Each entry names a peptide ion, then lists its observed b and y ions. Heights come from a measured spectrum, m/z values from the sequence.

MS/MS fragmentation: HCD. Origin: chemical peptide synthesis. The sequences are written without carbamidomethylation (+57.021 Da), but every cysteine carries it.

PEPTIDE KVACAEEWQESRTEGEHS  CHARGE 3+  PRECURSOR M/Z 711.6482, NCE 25
[
228.171  0.13 (b2)
243.109  0.19 (y2)
299.208  0.08 (b3)
429.173  0.09 (y4)
451.702  0.12 (y8^2)
459.238  0.03 (b4)
673.292  0.13 (y11^2)
737.813  0.10 (y12^2)
788.361  0.09 (b7)
788.365  0.09 (b13^2)
802.335  0.09 (y13^2)
837.853  0.17 (y14^2)
852.886  0.11 (b14^2)
881.397  0.03 (b15^2)
902.396  0.04 (y8)
917.868  0.25 (y15^2)
945.918  0.58 (b16^2)
953.387  1.00 (y16^2)
974.440  0.04 (b8)
1002.921  0.58 (y17^2)
1031.439  0.03 (y9)
]

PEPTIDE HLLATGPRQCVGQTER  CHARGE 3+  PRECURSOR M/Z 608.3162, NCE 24
[
175.119  0.02 (y1)
251.150  0.35 (b2)
364.234  0.05 (b3)
435.271  0.02 (b4)
590.289  0.01 (y5)
615.804  0.02 (y10^2)
644.315  0.04 (y11^2)
694.839  0.07 (y12^2)
730.357  0.21 (y13^2)
786.899  1.00 (y14^2)
824.915  0.03 (b15^2)
843.441  0.29 (y15^2)
]

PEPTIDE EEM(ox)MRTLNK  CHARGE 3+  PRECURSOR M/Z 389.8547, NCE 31
[
147.113  0.81 (y1)
261.156  0.66 (y2)
316.198  0.65 (y5^2)
374.240  0.11 (y3)
381.718  1.00 (y6^2)
455.236  0.35 (y7^2)
475.287  0.28 (y4)
519.757  0.11 (y8^2)
631.389  0.03 (y5)
762.429  0.04 (y6)
]

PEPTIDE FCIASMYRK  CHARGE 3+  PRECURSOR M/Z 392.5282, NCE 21
[
147.113  0.02 (y1)
233.642  0.01 (y3^2)
299.163  0.03 (y4^2)
303.214  0.02 (y2)
308.106  0.22 (b2)
342.679  0.09 (y5^2)
378.197  0.21 (y6^2)
421.190  0.04 (b3)
434.739  0.84 (y7^2)
466.277  0.16 (y3)
492.228  0.03 (b4)
514.754  1.00 (y8^2)
579.260  0.02 (b5)
597.318  0.08 (y4)
684.350  0.23 (y5)
755.387  0.26 (y6)
868.471  0.01 (y7)
]

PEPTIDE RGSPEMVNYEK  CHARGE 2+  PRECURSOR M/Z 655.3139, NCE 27
[
147.113  0.64 (y1)
276.155  0.43 (y2)
301.162  0.06 (b3)
329.652  0.04 (b6^2)
379.187  0.19 (b7^2)
436.208  0.16 (b8^2)
439.219  0.34 (y3)
517.740  0.26 (b9^2)
527.257  0.27 (b5)
553.262  0.38 (y4)
582.261  0.04 (b10^2)
652.330  0.14 (y5)
658.298  0.53 (b6)
757.366  0.78 (b7)
783.371  0.09 (y6)
871.409  0.98 (b8)
1009.466  0.06 (y8)
1034.472  0.59 (b9)
1153.519  0.07 (y10)
1163.515  1.00 (b10)
]